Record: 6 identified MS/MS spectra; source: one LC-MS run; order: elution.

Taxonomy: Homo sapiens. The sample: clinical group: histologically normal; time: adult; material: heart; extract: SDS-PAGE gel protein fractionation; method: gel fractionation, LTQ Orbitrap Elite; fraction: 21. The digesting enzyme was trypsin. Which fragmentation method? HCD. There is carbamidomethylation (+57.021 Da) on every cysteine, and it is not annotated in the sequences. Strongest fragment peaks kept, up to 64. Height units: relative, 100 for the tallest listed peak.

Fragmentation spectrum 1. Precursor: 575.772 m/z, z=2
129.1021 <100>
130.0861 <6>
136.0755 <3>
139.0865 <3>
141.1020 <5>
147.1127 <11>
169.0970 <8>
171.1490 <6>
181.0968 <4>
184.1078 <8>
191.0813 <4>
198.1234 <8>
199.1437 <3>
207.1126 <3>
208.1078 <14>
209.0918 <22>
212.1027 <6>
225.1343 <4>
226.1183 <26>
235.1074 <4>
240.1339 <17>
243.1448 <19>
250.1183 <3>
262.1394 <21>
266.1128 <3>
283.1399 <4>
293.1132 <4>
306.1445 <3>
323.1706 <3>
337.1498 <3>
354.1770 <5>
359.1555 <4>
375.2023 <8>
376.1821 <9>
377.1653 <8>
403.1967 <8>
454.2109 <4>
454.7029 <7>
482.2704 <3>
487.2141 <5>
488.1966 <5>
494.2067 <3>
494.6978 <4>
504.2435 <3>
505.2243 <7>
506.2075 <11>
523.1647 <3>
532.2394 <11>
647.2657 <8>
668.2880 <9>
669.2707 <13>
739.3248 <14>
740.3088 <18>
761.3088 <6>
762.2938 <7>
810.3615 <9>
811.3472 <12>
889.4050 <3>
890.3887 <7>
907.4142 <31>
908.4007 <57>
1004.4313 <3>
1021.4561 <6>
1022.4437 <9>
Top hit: KNPAAYEN[Deamidated]DK
Probability: 0.98
Competing matches: none found
Theoretical neutral mass: 1149.5302 Da
Precursor neutral mass: 1149.529 Da
Annotation:
147.1127 → y_1
262.1394 → y_2
377.1653 → y_3
506.2075 → y_4
669.2707 → y_5
740.3088 → y_6
811.3472 → y_7
908.4007 → y_8
454.7029 → y_8++
1022.4437 → y_9
243.1448 → b_2
482.2704 → b_5
323.1706 → b_6++
889.4050 → b_8
1004.4313 → b_9
129.1021 → y_1-H2O
130.0861 → y_1-NH3
359.1555 → y_3-H2O
488.1966 → y_4-H2O
890.3887 → y_8-H2O
225.1343 → b_2-H2O
226.1183 → b_2-NH3
494.2067 → b_9-NH3++
240.1339 → int. PAA
283.1399 → int. NPA
306.1445 → int. AAY
354.1770 → int. NPAA
403.1967 → int. PAAY
523.1647 → int. YEN[Deamidated]D
532.2394 → int. PAAYE
647.2657 → int. PAAYEN[Deamidated]
136.0755 → immonium Y

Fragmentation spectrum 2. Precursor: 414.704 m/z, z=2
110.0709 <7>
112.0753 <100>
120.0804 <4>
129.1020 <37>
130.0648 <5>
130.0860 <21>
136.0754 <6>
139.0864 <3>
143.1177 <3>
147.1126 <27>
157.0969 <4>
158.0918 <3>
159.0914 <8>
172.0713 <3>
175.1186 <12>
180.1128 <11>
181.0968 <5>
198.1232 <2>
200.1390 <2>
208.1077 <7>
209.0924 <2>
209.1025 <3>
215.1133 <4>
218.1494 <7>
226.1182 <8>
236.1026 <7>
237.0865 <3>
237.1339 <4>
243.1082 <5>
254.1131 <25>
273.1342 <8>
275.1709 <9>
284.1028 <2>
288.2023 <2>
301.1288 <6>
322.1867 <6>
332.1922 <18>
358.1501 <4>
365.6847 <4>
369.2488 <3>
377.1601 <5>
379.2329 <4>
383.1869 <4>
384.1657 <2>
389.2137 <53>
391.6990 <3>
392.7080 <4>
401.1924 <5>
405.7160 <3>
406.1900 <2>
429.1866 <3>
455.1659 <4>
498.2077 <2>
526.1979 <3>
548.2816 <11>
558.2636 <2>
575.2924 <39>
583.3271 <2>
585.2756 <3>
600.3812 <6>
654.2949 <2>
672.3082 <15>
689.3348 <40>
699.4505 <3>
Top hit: [Acetyl]-PNWGGGAK
Probability: 0.99
Competing matches: none found
Theoretical neutral mass: 827.3926 Da
Precursor neutral mass: 827.393 Da
Annotation:
147.1126 → y_1
218.1494 → y_2
275.1709 → y_3
332.1922 → y_4
389.2137 → y_5
575.2924 → y_6
689.3348 → y_7
254.1131 → b_2
129.1020 → y_1-H2O
130.0860 → y_1-NH3
200.1390 → y_2-H2O
558.2636 → y_6-NH3
672.3082 → y_7-NH3
236.1026 → b_2-H2O
237.0865 → b_2-NH3
112.0753 → a_1
226.1182 → a_2
406.1900 → precursor-NH3++
172.0713 → int. GGG
243.1082 → int. GGGA
273.1342 → int. NW-CO
301.1288 → int. NW
358.1501 → int. NWG
159.0914 → immonium W

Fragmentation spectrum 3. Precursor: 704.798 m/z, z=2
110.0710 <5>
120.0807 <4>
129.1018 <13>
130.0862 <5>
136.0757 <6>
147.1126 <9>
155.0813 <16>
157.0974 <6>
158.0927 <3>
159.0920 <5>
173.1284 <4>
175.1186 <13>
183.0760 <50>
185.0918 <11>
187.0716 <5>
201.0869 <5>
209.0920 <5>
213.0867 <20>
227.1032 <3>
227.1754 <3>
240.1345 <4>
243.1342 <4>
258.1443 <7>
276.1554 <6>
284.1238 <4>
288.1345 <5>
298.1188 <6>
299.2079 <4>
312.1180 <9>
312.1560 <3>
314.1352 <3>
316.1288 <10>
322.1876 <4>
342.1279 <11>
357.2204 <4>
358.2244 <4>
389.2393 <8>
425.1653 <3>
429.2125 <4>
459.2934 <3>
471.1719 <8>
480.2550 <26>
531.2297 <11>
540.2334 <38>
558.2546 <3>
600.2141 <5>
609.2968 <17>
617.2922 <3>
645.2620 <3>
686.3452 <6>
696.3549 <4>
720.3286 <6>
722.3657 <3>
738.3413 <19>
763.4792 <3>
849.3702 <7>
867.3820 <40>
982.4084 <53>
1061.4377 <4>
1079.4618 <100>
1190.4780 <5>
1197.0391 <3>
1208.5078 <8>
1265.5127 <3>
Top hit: [Acetyl]-TGEPDEEEGTFR
Probability: 0.99
Competing matches: none found
Theoretical neutral mass: 1407.5790 Da
Precursor neutral mass: 1407.581 Da
Annotation:
175.1186 → y_1
322.1876 → y_2
480.2550 → y_4
609.2968 → y_5
738.3413 → y_6
867.3820 → y_7
982.4084 → y_8
1079.4618 → y_9
540.2334 → y_9++
1208.5078 → y_10
1265.5127 → y_11
201.0869 → b_2
158.0927 → y_1-NH3
720.3286 → y_6-H2O
849.3702 → y_7-H2O
531.2297 → y_9-H2O++
183.0760 → b_2-H2O
312.1180 → b_3-H2O
185.0918 → int. PD-CO
187.0716 → int. GE
209.0920 → int. EP-H2O
213.0867 → int. PD
227.1032 → int. EP
284.1238 → int. GEP
342.1279 → int. EPD
471.1719 → int. EPDE
600.2141 → int. PDEEE
120.0807 → immonium F

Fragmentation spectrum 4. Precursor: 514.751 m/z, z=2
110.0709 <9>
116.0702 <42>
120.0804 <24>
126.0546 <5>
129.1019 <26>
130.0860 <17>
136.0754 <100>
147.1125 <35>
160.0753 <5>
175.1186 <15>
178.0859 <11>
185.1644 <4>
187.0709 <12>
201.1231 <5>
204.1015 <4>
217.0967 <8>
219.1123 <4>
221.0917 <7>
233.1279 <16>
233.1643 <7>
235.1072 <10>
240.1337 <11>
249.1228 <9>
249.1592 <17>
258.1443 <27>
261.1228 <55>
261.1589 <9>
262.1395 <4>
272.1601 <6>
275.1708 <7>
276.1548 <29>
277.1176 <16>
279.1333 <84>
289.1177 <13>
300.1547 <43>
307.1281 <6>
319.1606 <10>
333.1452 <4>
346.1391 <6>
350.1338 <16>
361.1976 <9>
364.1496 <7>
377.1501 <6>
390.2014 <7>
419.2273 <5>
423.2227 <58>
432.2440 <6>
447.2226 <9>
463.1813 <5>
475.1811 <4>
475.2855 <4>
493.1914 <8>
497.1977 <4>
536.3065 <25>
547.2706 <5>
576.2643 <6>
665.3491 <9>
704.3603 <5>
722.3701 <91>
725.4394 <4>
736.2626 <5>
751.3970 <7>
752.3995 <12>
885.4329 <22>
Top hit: [Acetyl]-TYGEIFEK
Probability: 0.99
Competing matches: none found
Theoretical neutral mass: 1027.4862 Da
Precursor neutral mass: 1027.487 Da
Annotation:
147.1125 → y_1
276.1548 → y_2
423.2227 → y_3
536.3065 → y_4
665.3491 → y_5
722.3701 → y_6
885.4329 → y_7
307.1281 → b_2
364.1496 → b_3
493.1914 → b_4
129.1019 → y_1-H2O
130.0860 → y_1-NH3
258.1443 → y_2-H2O
704.3603 → y_6-H2O
289.1177 → b_2-H2O
346.1391 → b_3-H2O
475.1811 → b_4-H2O
116.0702 → a_1
279.1333 → a_2
187.0709 → int. GE
221.0917 → int. YG
233.1643 → int. IF-CO
249.1228 → int. FE-CO
261.1589 → int. IF
277.1176 → int. FE
300.1547 → int. GEI
350.1338 → int. YGE
390.2014 → int. EIF
447.2226 → int. GEIF
120.0804 → immonium F
136.0754 → immonium Y

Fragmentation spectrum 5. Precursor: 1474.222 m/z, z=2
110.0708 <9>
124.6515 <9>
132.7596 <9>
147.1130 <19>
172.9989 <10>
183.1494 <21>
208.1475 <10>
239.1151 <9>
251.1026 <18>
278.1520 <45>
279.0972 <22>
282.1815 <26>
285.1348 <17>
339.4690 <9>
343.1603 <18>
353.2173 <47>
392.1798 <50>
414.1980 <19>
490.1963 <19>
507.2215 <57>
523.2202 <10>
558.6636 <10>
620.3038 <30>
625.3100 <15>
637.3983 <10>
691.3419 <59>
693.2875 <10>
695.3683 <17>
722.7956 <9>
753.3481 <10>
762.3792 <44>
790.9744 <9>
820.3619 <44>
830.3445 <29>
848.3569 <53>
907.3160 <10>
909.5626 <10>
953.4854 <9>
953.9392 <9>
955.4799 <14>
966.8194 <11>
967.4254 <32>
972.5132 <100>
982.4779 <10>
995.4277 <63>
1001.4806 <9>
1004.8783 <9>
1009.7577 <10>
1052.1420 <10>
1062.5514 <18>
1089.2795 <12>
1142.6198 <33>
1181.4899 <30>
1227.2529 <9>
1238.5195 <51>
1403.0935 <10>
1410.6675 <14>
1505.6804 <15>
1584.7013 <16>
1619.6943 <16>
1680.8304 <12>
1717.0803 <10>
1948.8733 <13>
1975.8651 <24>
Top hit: DYLMSTHFWGPVANWGLPIAAINDMK
Probability: 0.99
Competing matches: none found
Theoretical neutral mass: 2946.4197 Da
Precursor neutral mass: 2946.429 Da
Annotation:
147.1130 → y_1
278.1520 → y_2
507.2215 → y_4
620.3038 → y_5
691.3419 → y_6
762.3792 → y_7
972.5132 → y_9
1142.6198 → y_11
279.0972 → b_2
392.1798 → b_3
523.2202 → b_4
848.3569 → b_7
995.4277 → b_8
1238.5195 → b_10
1505.6804 → b_13
753.3481 → b_13++
490.1963 → y_4-NH3
955.4799 → y_9-NH3
693.2875 → b_6-H2O
830.3445 → b_7-H2O
251.1026 → a_2
820.3619 → a_7
967.4254 → a_8
239.1151 → int. TH
282.1815 → int. PIA
285.1348 → int. HF
343.1603 → int. IND
353.2173 → int. PIAA
414.1980 → int. AIND
625.3100 → int. PVANWG
110.0708 → immonium H

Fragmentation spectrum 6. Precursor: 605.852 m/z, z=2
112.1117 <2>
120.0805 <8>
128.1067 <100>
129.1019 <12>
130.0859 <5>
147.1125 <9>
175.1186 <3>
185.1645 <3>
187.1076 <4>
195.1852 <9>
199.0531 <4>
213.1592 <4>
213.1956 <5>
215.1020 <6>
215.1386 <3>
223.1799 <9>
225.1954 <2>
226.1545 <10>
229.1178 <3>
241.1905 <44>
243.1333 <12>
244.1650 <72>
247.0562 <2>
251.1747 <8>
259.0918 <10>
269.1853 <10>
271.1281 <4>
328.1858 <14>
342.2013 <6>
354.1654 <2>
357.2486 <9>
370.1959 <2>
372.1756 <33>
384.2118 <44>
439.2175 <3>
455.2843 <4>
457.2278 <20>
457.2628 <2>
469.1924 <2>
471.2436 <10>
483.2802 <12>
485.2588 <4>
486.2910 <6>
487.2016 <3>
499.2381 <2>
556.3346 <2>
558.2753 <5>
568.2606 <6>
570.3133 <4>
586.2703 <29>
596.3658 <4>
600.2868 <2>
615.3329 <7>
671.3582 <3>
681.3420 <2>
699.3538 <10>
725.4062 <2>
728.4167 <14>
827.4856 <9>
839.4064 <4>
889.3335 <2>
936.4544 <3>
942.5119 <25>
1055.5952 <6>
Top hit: [Acetyl]-ILDVLEEIPK
Probability: 0.99
Competing matches: none found
Theoretical neutral mass: 1209.6857 Da
Precursor neutral mass: 1209.689 Da
Annotation:
147.1125 → y_1
244.1650 → y_2
357.2486 → y_3
486.2910 → y_4
615.3329 → y_5
728.4167 → y_6
827.4856 → y_7
942.5119 → y_8
1055.5952 → y_9
269.1853 → b_2
384.2118 → b_3
483.2802 → b_4
596.3658 → b_5
725.4062 → b_6
129.1019 → y_1-H2O
130.0859 → y_1-NH3
226.1545 → y_2-H2O
251.1747 → b_2-H2O
128.1067 → a_1
241.1905 → a_2
455.2843 → a_4
185.1645 → int. VL-CO
187.1076 → int. DV-CO
213.1592 → int. VL
215.1020 → int. DV
215.1386 → int. LE-CO
229.1178 → int. LD
243.1333 → int. LE
259.0918 → int. EE
328.1858 → int. LDV
342.2013 → int. VLE
354.1654 → int. LEE-H2O
372.1756 → int. LEE
457.2278 → int. DVLE
471.2436 → int. VLEE
485.2588 → int. LEEI